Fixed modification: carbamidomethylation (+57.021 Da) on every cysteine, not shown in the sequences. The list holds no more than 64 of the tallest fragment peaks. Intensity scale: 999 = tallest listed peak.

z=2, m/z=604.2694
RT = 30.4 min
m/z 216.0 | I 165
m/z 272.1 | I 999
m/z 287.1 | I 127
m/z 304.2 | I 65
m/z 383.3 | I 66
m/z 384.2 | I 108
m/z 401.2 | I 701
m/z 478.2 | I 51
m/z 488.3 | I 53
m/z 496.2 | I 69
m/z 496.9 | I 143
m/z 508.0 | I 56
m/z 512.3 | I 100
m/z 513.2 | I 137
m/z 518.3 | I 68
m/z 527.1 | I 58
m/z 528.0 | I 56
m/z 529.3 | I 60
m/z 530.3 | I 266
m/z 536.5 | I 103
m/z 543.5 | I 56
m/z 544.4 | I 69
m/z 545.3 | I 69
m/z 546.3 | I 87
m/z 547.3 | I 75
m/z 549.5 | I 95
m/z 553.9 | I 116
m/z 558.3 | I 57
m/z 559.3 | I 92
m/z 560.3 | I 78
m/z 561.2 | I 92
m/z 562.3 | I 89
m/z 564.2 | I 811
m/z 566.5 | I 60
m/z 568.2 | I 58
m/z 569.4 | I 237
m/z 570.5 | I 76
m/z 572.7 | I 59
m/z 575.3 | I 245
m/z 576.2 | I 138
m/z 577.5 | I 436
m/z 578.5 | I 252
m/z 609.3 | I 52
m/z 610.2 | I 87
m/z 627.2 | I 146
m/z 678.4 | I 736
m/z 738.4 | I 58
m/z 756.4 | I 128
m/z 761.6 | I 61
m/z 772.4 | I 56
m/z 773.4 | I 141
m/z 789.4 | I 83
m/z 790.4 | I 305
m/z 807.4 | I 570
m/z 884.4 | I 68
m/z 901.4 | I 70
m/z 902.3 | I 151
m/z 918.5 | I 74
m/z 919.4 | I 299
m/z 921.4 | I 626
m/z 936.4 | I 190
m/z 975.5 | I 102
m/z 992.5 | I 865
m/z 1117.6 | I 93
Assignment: TNANENYEPR (prob. 0.99)
Formula: C49H74N16O20
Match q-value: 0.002
Cleavage: one end was not made by the enzyme
Assignments: y(2) 272.1; y(4) 564.2; y(5) 678.4; y(6) 807.4; y(7) 921.4; y(8) 992.5; y(8)^2 496.9; y(9)^2 553.9; b(2) 216.0; b(3) 287.1; b(5) 530.3; b(8) 936.4; y(4)-H2O 546.3; y(8)-NH3 975.5; b(5)-H2O 512.3; b(5)-NH3 513.2; b(6)-NH3 627.2; b(8)-H2O 918.5; b(8)-NH3 919.4; b(4)-NH3 or y(3)-NH3 384.2; y(3) or b(4) 401.2; b(7)-H2O or y(6)-H2O 789.4; y(6)-NH3 or b(7)-NH3 790.4

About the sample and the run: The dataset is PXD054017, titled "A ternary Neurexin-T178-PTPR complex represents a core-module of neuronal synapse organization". Species listed for the study: Mus musculus and Rattus norvegicus. Sample conditions: material: brain membrane fraction; treatment: control IgG affinity purification; method: Orbitrap Elite, CID top10. enzyme=trypsin. The fragmentation method was CID. Fragment masses are of low resolution, good to about 0.5 m/z.